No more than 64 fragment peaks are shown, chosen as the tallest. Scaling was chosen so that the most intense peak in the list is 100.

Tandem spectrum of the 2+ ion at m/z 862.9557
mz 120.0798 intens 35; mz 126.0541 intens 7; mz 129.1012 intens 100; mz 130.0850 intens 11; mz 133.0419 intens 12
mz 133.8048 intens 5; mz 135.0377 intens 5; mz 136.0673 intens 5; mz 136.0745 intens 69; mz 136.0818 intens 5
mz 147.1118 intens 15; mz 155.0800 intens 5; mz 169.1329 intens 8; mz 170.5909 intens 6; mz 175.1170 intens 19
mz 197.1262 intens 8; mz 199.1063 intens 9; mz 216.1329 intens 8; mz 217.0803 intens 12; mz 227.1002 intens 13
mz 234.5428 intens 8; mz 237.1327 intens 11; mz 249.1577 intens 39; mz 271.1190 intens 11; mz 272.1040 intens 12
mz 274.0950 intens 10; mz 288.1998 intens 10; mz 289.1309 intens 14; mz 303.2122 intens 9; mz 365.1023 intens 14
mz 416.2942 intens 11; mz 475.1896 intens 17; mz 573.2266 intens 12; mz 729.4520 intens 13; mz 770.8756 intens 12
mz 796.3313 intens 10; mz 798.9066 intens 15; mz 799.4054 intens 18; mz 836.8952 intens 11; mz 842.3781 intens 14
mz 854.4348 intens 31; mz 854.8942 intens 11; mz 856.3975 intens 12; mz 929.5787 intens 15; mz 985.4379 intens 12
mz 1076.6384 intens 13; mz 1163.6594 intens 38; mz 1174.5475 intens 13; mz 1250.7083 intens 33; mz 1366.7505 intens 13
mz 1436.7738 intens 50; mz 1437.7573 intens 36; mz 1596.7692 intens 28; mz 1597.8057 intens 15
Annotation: y_1+ = 147.1118 | y_2+ = 303.2122 | y_3+ = 416.2942 | y_6+ = 729.4520 | y_8+ = 929.5787 | y_9+ = 1076.6384 | y_10+ = 1163.6594 | y_11+ = 1250.7083 | y_13+ = 1436.7738 | y_14+ = 1596.7692 | y_14++ = 798.9066 | b_2+ = 289.1309 | b_4+ = 475.1896 | b_7+ = 796.3313 | y_1-H2O+ = 129.1012 | y_1-NH3+ = 130.0850 | b_2-H2O+ = 271.1190 | b_2-NH3+ = 272.1040 | parent-NH3++ = 854.4348 | imm(F) = 120.0798 | imm(C(cam)) = 133.0419 | y_14++ 13C = 799.4054
Likeliest peptide: KC(cam)ADSSFTVLAELRK (high, 99%)
Chemical formula: C74H125N21O24S | Calculated mass: 1723.8927 Da | Error: +2.4 ppm | Cleavages seen: 10 of 14 | Taxon: Homo sapiens

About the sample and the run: The analysed material came from Homo sapiens. The sample: material: urine; method: MStern blot, Q Exactive, 75 min gradient, DDA. Peptides were produced with trypsin as the protease. Peptide fragmentation: HCD.